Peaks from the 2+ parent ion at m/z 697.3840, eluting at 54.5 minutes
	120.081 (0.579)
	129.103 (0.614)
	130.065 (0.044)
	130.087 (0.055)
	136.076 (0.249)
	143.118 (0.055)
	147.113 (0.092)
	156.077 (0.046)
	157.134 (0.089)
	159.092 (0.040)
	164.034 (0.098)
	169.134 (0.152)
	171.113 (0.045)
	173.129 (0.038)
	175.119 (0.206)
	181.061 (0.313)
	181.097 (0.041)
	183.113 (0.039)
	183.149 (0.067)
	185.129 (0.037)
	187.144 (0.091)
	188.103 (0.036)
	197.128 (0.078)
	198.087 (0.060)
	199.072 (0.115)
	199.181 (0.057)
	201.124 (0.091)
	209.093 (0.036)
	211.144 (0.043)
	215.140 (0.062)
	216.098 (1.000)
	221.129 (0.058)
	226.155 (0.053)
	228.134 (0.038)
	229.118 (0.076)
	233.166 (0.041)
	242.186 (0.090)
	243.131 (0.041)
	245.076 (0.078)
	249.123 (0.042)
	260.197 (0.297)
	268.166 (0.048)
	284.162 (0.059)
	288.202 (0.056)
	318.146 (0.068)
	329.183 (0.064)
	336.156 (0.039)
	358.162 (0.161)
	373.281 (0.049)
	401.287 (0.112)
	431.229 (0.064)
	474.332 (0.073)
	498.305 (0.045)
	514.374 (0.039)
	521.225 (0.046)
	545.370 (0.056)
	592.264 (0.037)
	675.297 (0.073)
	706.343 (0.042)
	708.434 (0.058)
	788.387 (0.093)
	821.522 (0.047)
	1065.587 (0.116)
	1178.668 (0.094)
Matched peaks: 260.197: y2 | 373.281: y3 | 474.332: y4 | 545.370: y5 | 708.434: y6 | 821.522: y7 | 1065.587: y9 | 1178.668: y10 | 216.098: b2 | 329.183: b3 | 242.186: y2-H2O | 198.087: b2-H2O | 199.072: b2-NH3 | 188.103: a2 | 318.146: internal YAT-H2O | 336.156: internal YAT | 358.162: internal IDE | 521.225: internal DELY | 136.076: Imm-Y
Best hit: SQIDELYATIKI
Probability: 99%
Other contenders: -
Formula: C63H104N14O21; Calculated monoisotopic mass: 1392.7500 Da; Error: +2.4 ppm; Explained intensity: 39%; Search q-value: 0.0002; Precursor neutral mass: 1392.753 Da; Order not fixed by the main ion series: S1-Q2, D4-E5, K11-I12

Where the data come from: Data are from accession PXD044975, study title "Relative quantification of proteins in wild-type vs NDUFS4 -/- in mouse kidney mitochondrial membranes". Species of origin: Mus musculus. Recorded for this sample: material: kidney mitochondrial membranes; genotype: wild type; health: healthy; time: age 4-5 weeks. Protease: trypsin. Note that the data were acquired on Q Exactive HF with HCD fragmentation.